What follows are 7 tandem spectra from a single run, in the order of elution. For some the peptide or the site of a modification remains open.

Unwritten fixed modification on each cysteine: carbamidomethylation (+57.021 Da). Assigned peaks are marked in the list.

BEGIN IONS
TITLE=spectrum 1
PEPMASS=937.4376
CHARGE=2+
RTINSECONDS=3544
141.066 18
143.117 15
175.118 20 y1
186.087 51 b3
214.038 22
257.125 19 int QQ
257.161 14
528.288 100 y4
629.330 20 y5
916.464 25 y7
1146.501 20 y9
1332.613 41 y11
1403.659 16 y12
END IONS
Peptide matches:
- GGAVADASVDDTWTPQQR, 90%
Error: +0.2 ppm
Observed mass: 1872.861 Da

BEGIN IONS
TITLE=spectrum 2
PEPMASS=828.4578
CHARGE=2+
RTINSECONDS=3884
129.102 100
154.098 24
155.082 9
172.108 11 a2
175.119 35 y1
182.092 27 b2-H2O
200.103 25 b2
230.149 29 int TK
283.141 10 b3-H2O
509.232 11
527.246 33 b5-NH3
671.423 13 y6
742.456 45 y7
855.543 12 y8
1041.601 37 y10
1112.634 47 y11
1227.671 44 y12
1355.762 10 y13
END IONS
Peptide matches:
- QATKDAGEIAGLNVLR, 99%
Error: +0.5 ppm
Observed mass: 1654.901 Da

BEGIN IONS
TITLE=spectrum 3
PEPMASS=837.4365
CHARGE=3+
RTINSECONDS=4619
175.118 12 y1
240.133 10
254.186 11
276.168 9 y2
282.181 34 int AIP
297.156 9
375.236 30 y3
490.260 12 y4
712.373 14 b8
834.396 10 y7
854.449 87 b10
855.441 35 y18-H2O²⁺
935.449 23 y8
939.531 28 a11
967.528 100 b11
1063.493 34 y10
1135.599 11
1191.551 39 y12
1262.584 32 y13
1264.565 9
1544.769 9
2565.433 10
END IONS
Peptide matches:
- RGDVAAAAAAIPAIAGAGATTQDDVTR, 90%
Error: -0.3 ppm
Observed mass: 2509.288 Da

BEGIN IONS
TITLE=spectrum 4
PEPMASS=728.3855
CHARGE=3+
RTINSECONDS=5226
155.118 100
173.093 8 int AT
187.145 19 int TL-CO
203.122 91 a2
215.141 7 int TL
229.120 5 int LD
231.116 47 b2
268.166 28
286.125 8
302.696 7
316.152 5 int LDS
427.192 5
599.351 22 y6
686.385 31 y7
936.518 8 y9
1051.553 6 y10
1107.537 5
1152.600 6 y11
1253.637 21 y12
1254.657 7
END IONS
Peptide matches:
- VMATLLDSVTTDHISPAGNIK, 90%
Error: +2.0 ppm
Observed mass: 2182.135 Da

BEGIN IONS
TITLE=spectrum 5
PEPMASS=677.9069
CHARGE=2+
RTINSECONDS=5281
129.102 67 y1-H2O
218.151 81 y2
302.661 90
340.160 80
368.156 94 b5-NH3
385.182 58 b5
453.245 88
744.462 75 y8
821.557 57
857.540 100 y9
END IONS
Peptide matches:
- AGANAILGVSLAVAK, 90%
Error: +0.9 ppm
Observed mass: 1353.799 Da

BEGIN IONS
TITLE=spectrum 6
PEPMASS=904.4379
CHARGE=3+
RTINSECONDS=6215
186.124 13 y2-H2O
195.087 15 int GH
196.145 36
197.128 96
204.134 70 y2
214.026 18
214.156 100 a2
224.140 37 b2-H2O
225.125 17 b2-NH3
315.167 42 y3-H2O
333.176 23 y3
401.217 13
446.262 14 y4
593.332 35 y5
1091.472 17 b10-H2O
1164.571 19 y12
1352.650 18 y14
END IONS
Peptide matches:
- QLGFTDDQFGHISTGGGASLEFLEGK, 60%
- other, 40%
Observed mass: 2710.292 Da

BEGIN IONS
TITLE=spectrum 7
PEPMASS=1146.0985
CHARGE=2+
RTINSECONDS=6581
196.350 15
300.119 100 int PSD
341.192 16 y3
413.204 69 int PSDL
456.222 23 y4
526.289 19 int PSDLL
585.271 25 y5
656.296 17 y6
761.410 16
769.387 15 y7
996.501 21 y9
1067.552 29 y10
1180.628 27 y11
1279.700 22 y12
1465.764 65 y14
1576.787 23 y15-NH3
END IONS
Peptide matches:
- TAPSDLLQGEVLANLIAEDGHK, 90%
Error: +0.9 ppm
Observed mass: 2290.182 Da

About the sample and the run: The analysed material came from Microbacterium sp. LEw-1055. Conditions of this sample: strain: Viu22. The digest was prepared with trypsin. MS instrument: Q Exactive HF.